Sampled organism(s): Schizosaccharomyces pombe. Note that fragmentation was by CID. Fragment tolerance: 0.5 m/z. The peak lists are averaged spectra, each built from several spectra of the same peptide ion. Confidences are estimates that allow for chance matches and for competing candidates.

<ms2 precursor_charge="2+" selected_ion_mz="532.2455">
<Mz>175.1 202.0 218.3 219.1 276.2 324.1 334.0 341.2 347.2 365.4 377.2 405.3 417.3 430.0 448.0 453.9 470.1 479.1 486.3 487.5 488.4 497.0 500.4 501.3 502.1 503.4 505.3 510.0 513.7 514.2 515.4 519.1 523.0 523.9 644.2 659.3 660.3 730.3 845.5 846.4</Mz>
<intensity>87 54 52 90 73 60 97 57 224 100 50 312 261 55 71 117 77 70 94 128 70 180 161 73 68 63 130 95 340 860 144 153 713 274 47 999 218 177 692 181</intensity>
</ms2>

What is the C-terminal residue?
R, arginine.

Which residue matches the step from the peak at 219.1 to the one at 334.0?
gap=114.9; residue=aspartate (D); residue mass=115.0

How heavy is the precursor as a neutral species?
The m/z less the proton mass (1.00728), all multiplied by 2, is 1062.476 Da.

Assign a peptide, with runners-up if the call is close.
AM[Oxidation]DAPNTATR - confident, 99%

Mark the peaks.
659.3 [y(6)], 523.0 [precursor-18(2+)], 845.5 [y(8)], 405.3 [b(4)], 347.2 [y(3)], 660.3 [y(6) M+1], 846.4 [y(8) M+1], 497.0 [y(9)(2+)], 730.3 [y(7)], 334.0 [b(3)], 219.1 [b(2)], 175.1 [y(1)], 276.2 [y(2)], 448.0 [y(4)], 202.0 [b(2)-17], 377.2 [a(4)]